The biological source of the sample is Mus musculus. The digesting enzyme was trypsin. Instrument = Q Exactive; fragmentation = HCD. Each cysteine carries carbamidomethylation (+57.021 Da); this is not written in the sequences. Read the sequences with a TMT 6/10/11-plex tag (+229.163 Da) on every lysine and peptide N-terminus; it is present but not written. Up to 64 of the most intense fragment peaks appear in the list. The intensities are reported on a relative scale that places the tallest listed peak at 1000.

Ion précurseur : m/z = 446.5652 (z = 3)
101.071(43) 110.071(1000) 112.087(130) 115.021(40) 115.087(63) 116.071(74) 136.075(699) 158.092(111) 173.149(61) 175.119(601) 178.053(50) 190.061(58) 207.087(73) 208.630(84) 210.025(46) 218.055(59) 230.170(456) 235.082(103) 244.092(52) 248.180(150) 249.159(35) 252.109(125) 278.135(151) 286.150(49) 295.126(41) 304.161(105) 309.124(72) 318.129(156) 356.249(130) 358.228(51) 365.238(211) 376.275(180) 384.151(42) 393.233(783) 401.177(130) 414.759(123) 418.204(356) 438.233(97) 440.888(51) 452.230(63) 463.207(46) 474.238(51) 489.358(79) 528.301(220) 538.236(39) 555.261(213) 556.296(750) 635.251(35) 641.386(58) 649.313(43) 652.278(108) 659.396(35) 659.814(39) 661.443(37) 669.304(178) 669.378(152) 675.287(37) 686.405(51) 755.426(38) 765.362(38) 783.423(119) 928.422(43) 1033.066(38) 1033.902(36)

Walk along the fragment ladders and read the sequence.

The precursor's neutral mass is 1336.674 Da, given m/z 446.5652 and charge 3+.

Reading from the C-terminal end, the y series starts at water plus a proton (19.018):
y1 175.119: +156.101 = R
y2 304.161: +129.042 = E
y3 418.204: +114.043 = N
y4 555.261: +137.057 = H
y5 669.304: +114.043 = N
Between the last y ion and the whole peptide (MH+): 668.38 = an open gap

The b ions, taken from the N-terminus, build up from a proton (1.007):
b1 393.233: +392.226 = Y with the terminal +229.16
b2 556.296: +163.063 = Y
b3 669.378: +113.082 = L/I
b4 783.423: +114.045 = N

Spectrum assigned to YYINHNER (calc. 1336.673 Da). The steps do not tell L from I, so the letters chosen there are not shown by the ladders.

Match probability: 99%
Labelled peaks: y1 (175.119) | y2 (304.161) | y3 (418.204) | y4 (555.261) | y4²⁺ (278.135) | y5 (669.304) | b1 (393.233) | b2 (556.296) | b3 (669.378) | b4 (783.423) | y1-NH3 (158.092) | y2-H2O (286.150) | y3-NH3 (401.177) | y4-NH3 (538.236) | y5-NH3 (652.278) | y6-NH3 (765.362) | y7-NH3 (928.422) | b5-NH3²⁺ (452.230) | a1 (365.238) | a2 (528.301) | a3 (641.386) | a4 (755.426) | parent-NH3³⁺ (440.888) | int(NE) (244.092) | int(NH) (252.109) | Imm-H (110.071) | Imm-R-NH3 (112.087) | Imm-Y (136.075) | tag ion (230.170)